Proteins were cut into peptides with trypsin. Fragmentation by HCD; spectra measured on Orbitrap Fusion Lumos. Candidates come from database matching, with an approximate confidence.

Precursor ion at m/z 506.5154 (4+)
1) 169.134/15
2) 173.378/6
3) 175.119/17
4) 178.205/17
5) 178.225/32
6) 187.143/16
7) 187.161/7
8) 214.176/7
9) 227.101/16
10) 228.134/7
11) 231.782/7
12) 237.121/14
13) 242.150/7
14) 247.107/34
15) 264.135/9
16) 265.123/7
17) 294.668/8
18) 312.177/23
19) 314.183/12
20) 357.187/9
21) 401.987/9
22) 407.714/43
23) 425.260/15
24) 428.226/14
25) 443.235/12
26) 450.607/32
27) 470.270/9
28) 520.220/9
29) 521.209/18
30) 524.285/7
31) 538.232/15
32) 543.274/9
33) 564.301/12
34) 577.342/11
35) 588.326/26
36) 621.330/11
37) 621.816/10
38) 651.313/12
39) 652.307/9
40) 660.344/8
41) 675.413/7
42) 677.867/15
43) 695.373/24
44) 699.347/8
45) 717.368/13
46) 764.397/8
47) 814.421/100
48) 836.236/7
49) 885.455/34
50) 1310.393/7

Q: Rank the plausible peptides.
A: QYYTLLNK[GG]APEYLHR (confident)

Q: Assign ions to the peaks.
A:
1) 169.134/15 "n/a"
2) 173.378/6 "n/a"
3) 175.119/17 "y1"
4) 178.205/17 "n/a"
5) 178.225/32 "n/a"
6) 187.143/16 "n/a"
7) 187.161/7 "n/a"
8) 214.176/7 "n/a"
9) 227.101/16 "internal PE"
10) 228.134/7 "internal LN"
11) 231.782/7 "n/a"
12) 237.121/14 "n/a"
13) 242.150/7 "n/a"
14) 247.107/34 "n/a"
15) 264.135/9 "a2"
16) 265.123/7 "n/a"
17) 294.668/8 "y4++"
18) 312.177/23 "y2"
19) 314.183/12 "internal K[GG]A"
20) 357.187/9 "internal NK[GG]"
21) 401.987/9 "n/a"
22) 407.714/43 "y6++"
23) 425.260/15 "y3"
24) 428.226/14 "internal NK[GG]A"
25) 443.235/12 "y7++"
26) 450.607/32 "n/a"
27) 470.270/9 "internal LNK[GG]"
28) 520.220/9 "n/a"
29) 521.209/18 "n/a"
30) 524.285/7 "n/a"
31) 538.232/15 "b4-H2O"
32) 543.274/9 "n/a"
33) 564.301/12 "y8++"
34) 577.342/11 "n/a"
35) 588.326/26 "y4"
36) 621.330/11 "y9++"
37) 621.816/10 "n/a"
38) 651.313/12 "b5-H2O"
39) 652.307/9 "b5-NH3"
40) 660.344/8 "n/a"
41) 675.413/7 "n/a"
42) 677.867/15 "y10++"
43) 695.373/24 "n/a"
44) 699.347/8 "y5-H2O"
45) 717.368/13 "y5"
46) 764.397/8 "b6-H2O"
47) 814.421/100 "y6"
48) 836.236/7 "n/a"
49) 885.455/34 "y7"
50) 1310.393/7 "n/a"

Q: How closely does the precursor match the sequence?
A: The mass error is +0.1 ppm, as the calculated m/z is 506.5154.